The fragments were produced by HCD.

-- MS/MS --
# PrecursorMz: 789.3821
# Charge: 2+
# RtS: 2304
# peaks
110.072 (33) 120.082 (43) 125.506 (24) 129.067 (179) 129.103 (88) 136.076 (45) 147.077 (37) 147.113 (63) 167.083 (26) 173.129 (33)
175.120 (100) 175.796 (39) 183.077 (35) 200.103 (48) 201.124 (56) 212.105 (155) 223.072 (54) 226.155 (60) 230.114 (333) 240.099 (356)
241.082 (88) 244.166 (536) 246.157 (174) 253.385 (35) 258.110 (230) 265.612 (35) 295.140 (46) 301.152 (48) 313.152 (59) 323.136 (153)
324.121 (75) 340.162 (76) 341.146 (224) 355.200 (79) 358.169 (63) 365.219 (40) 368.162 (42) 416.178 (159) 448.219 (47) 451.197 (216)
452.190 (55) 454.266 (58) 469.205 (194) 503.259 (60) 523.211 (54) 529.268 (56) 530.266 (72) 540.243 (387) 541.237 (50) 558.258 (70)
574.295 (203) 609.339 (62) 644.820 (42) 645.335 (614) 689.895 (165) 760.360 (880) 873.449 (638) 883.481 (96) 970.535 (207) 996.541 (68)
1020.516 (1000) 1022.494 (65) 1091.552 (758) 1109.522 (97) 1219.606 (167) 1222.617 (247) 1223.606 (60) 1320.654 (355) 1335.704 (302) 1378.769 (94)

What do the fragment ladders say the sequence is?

At charge 2+, a precursor m/z of 789.3821 gives a neutral mass of 1576.750 Da.

y series from the C-terminal end, starting value H2O + H+ (19.018):
y1 175.120: +156.102 = R
y2 246.157: +71.037 = A
y4 503.259: +257.102 = perhaps A + W, or C(+57.02) + P, or E + Q (order unknown)
y5 574.295: +71.036 = A
y6 645.335: +71.040 = A
y7 760.360: +115.025 = D
y8 873.449: +113.089 = L/I
y9 1020.516: +147.067 = F
y10 1091.552: +71.036 = A
y11 1219.606: +128.054 = Q
y12 1320.654: +101.048 = T
What remains between the final y ion and the whole peptide (MH+)? 257.10 = perhaps A + W, or C(+57.02) + P, or E + Q (order unknown)

b series | from N-terminus | start H+ (1.007):
b2 258.110: +257.103 = perhaps A + W, or C(+57.02) + P, or E + Q (order unknown)
b 558.258: +300.148 = residues left unassigned

Partial sequence: (257.103 Da)TQAFLDAA(257.102 Da)AR. Mass does not tell L from I, so L stands for either.

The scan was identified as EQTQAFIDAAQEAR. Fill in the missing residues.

EQ accounts for the 257.103 gap (calc. 257.101).
QE accounts for the 257.102 gap (calc. 257.101).
Total: 1576.748 Da calculated, 1576.750 Da from the precursor.

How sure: 99%
Fragment annotation: Imm-F = 120.08; y1 = 175.12; QA internal = 200.10; a2 = 230.11; b2-H2O = 240.10; b2-NH3 = 241.08; y2 = 246.16; b2 = 258.11; TQA internal = 301.15; b3-H2O = 341.15; y3-NH3 = 358.17; TQAF internal = 448.22; b4-H2O = 469.21; y4 = 503.26; b5-H2O = 540.24; b5 = 558.26; y5 = 574.30; y6 = 645.34; y7 = 760.36; y8 = 873.45; y9 = 1020.52; y10 = 1091.55; y11 = 1219.61; y12 = 1320.65